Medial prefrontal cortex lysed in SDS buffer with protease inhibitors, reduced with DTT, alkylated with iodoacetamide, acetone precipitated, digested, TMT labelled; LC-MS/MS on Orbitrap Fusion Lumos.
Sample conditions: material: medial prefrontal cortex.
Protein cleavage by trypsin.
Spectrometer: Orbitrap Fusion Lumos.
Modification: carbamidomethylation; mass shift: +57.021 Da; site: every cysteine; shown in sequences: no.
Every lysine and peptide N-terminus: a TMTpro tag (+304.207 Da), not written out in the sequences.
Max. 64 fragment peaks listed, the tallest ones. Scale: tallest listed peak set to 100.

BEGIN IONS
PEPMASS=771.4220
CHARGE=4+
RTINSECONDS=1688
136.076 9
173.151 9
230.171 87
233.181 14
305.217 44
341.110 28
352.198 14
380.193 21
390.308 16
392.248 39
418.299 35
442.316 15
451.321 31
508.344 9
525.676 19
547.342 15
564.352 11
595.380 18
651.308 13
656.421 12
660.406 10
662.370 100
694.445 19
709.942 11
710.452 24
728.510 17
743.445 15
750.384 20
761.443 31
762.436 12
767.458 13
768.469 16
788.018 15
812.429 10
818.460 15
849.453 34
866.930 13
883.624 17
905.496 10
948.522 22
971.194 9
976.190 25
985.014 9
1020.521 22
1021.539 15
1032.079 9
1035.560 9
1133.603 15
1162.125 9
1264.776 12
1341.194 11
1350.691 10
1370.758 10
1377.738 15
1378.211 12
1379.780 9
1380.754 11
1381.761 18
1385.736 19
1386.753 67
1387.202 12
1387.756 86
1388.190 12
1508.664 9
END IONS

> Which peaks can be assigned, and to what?
451.321 (y(1)), 883.624 (y(2)), 442.316 (y(2)²⁺), 525.676 (y(6)³⁺), 1032.079 (y(10)²⁺), 418.299 (b(1)), 547.342 (b(2)), 662.370 (b(3)), 761.443 (b(4)), 818.460 (b(5)), 905.496 (b(6)), 1020.521 (b(7)), 1508.664 (b(11)), 390.308 (a(1)), 305.217 (tag ion)

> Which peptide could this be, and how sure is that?
IEDVGSDEEDDSGKDKK, 99%

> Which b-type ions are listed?
b1, b2, b3, b4, b5, b6, b7 and b11.

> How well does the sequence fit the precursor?
Theoretical m/z 771.4188; mass error +4.2 ppm.

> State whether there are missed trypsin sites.
2; cleavage was missed after K14 and K16.

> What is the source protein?
Heat shock protein HSP 90-beta (Hsp90ab1, P11499), residues 250 to 266.